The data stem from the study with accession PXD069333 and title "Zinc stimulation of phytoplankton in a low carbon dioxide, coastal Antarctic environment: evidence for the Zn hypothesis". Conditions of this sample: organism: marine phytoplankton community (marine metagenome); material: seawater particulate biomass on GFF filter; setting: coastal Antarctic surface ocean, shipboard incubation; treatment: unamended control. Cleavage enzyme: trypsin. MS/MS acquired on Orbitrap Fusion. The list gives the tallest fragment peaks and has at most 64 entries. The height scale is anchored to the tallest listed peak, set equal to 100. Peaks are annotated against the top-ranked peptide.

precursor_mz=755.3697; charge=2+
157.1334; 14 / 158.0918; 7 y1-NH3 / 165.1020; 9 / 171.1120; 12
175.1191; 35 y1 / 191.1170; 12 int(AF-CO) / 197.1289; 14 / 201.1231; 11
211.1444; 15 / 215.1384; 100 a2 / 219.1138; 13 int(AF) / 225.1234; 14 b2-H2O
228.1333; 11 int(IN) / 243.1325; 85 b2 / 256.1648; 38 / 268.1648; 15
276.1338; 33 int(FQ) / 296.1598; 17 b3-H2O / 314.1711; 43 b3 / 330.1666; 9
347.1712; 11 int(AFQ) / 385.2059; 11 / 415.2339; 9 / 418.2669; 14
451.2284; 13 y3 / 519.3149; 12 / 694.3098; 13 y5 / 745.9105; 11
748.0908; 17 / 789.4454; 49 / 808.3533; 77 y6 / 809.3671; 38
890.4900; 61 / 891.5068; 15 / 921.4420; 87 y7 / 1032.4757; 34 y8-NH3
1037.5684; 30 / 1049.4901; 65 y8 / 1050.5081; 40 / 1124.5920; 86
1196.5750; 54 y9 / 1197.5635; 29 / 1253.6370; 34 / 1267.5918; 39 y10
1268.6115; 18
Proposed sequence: ELAFQINNEFER
Est. probability: 99%
Mods: none
Formula: C67H100N18O22
Calculated mass: 1508.7260 Da
Share of listed intensity explained: 56%
Bond coverage: 8 of 11
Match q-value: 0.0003
Order not fixed by the main ion series: E1-L2, N8-E9, F10-E11